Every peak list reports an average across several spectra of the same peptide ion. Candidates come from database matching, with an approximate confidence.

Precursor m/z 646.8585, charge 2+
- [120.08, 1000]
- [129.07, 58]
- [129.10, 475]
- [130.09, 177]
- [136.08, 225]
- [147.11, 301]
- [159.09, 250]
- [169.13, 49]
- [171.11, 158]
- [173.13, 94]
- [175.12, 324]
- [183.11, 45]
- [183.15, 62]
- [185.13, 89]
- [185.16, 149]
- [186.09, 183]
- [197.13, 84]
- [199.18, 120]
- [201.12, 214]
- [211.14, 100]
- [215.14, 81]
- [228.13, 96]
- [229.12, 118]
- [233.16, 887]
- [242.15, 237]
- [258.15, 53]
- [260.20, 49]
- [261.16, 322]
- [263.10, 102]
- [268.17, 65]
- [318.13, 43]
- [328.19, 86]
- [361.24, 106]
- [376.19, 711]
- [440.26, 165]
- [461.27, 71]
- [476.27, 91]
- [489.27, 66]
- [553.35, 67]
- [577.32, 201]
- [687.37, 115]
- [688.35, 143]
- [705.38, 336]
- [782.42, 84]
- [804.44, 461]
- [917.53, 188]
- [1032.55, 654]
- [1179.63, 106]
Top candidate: LFDLVQTDTIK
Match confidence: 99%
PTMs: none
Molecular formula: C59H97N13O19
Intensity explained: 74%
Protein match: N-acetylmuramoyl-L-alanine amidase AmiA (amiA, P36548)
Residues: 189-199
Order taken from the database: none
Fragment matches:
immonium F	120.08
a2	233.16
b3	376.19
y9	1032.55
y1-18	129.10
y7	804.44
y6	705.38
b2	261.16
y1	147.11
DL-28 internal	201.12
y5	577.32
y8	917.53
y1-17	130.09
y6-17	688.35
DL internal	229.12
y6-18	687.37
y3	361.24
y10	1179.63
FD internal	263.10
VQ internal	228.13
y4	476.27
DLV internal	328.19
TI-18 internal	197.13
TI internal	215.14
a4	461.27
b4	489.27
y2	260.20
TDT internal	318.13

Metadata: The biological material was derived from Escherichia coli. The experiment used HCD for fragmentation.